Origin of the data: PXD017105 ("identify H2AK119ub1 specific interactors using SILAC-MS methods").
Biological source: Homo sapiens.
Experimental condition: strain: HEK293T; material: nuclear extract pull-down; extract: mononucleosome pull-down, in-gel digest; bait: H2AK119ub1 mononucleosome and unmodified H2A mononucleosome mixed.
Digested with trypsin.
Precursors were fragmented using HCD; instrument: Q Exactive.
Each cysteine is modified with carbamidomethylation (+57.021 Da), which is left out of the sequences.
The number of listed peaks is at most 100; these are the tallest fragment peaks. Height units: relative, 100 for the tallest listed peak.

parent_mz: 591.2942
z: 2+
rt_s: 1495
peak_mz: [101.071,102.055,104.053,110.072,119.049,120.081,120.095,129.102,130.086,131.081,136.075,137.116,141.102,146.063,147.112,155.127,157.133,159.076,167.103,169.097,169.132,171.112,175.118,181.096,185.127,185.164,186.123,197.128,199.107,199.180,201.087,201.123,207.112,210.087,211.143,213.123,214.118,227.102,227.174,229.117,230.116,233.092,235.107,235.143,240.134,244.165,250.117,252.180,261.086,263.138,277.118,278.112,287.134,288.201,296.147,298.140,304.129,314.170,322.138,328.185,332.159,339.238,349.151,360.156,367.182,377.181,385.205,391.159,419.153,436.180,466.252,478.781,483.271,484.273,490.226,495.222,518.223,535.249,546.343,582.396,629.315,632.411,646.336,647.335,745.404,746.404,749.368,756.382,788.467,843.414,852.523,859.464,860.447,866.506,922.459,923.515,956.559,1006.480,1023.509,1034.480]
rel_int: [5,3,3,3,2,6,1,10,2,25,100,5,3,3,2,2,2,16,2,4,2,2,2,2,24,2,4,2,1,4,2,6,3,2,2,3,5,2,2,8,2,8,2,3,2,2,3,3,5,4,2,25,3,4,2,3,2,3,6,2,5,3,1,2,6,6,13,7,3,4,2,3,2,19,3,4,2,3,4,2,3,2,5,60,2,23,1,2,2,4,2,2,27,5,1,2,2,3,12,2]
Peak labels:
m/z 102.055: E immonium
m/z 131.081: a2
m/z 136.075: Y immonium
m/z 159.076: b2
m/z 171.112: VA internal
m/z 185.127: y1
m/z 186.123: NV-CO internal
m/z 201.087: AE internal
m/z 207.112: AY-CO internal
m/z 214.118: NV internal
m/z 235.107: AY internal
m/z 235.143: VY-CO internal
m/z 250.117: YN-CO internal
m/z 263.138: VY internal
m/z 278.112: YN internal
m/z 304.129: b3-H2O
m/z 314.170: y2
m/z 322.138: b3
m/z 349.151: AYN internal
m/z 377.181: YNV internal
m/z 385.205: y3
m/z 419.153: b4-NH3
m/z 436.180: b4
m/z 484.273: y4
m/z 518.223: b5-NH3
m/z 535.249: b5
m/z 647.335: y5
m/z 746.404: y6
m/z 843.414: y7-NH3
m/z 860.447: y7
m/z 1006.480: y8-NH3
m/z 1023.509: y8
Possible sequences: {"SAYNVYVAER[+10.0083]": "99%"}
PTMs: a heavy SILAC label on R10; Elemental formula: C46[13C]6H78N10[15N]4O17; Theoretical neutral mass: 1180.5752 Da; Error: -1.1 ppm; Cleavages seen: 8 of 9; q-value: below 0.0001; From protein: Transcription factor A, mitochondrial (TFAM, Q00059); Position in protein: 160-169; Protein's organism: Homo sapiens; Precursor neutral mass: 1180.574 Da